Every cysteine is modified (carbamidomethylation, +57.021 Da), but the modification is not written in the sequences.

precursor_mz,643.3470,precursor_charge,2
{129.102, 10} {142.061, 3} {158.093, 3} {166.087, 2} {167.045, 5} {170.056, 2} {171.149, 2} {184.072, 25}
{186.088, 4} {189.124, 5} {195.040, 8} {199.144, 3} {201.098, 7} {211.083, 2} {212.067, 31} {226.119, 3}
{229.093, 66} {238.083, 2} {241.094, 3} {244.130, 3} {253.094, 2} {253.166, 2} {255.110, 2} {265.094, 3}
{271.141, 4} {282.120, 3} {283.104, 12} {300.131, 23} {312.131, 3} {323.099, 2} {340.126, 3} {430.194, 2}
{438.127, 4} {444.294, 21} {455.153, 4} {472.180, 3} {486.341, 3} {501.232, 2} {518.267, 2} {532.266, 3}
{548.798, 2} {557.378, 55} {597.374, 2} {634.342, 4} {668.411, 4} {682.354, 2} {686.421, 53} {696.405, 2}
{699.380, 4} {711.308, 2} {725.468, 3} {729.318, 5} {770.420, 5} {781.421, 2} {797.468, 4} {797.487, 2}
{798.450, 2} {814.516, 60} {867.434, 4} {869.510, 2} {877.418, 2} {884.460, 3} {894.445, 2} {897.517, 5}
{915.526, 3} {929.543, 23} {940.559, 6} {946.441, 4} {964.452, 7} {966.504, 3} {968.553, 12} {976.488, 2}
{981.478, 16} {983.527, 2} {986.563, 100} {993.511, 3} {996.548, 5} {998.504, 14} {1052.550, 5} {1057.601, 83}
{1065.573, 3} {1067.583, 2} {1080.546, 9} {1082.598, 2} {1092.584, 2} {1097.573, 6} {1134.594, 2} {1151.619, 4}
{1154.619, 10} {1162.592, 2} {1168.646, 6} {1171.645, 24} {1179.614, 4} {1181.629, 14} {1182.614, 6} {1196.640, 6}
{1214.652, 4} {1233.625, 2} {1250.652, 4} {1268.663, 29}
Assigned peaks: [(189.124, "y2 +VA"), (444.294, "y4 +RV"), (557.378, "y5 +I"), (686.421, "y6 +E"), (814.516, "y7 +K"), (929.543, "y8 +D"), (986.563, "y9 +G"), (1057.601, "y10 +A"), (1171.645, "y11 +N"), (229.093, "b2 +NN"), (300.131, "b3 +A"), (472.180, "b5 +GD"), (729.318, "b7 +KE"), (998.504, "b9 +IR"), (1097.573, "b10 +V"), (1196.640, "b11 +V"), (668.411, "y6-H2O"), (797.487, "y7-NH3"), (968.553, "y9-H2O"), (1154.619, "y11-NH3"), (211.083, "b2-H2O"), (212.067, "b2-NH3"), (282.120, "b3-H2O"), (283.104, "b3-NH3"), (340.126, "b4-NH3"), (455.153, "b5-NH3"), (711.308, "b7-H2O"), (981.478, "b9-NH3"), (1080.546, "b10-NH3"), (1179.614, "b11-NH3"), (201.098, "a2"), (1168.646, "a11"), (634.342, "precursor-H2O++"), (158.093, "int. NA-CO"), (171.149, "int. VV-CO"), (186.088, "int. NA"), (199.144, "int. VV"), (244.130, "int. DK"), (430.194, "int. GDKE")]
Top hit: NNAGDKEIRVVA (confident)
Molecular formula: C53H92N18O19
Calculated mass: 1284.6786 Da
Precursor mass error: +0.6 ppm
Organism: Caenorhabditis elegans
Neutral mass: 1284.679 Da

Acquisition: Sample source (organism): Caenorhabditis elegans. Conditions of this sample: strain: syp-4::ha(ie29); gfp::cosa-1(meIs8); genotype: HA-tagged SYP-4, GFP-tagged COSA-1; material: meiotic nuclei from germline; time: young adult (48 hours after L1); medium: peptone-enriched nematode growth medium with E. coli OP50; treatment: bait: anti-HA antibody (SYP-4::HA); extract: anti-HA immunoprecipitation, in-gel digestion. Digested with chymotrypsin.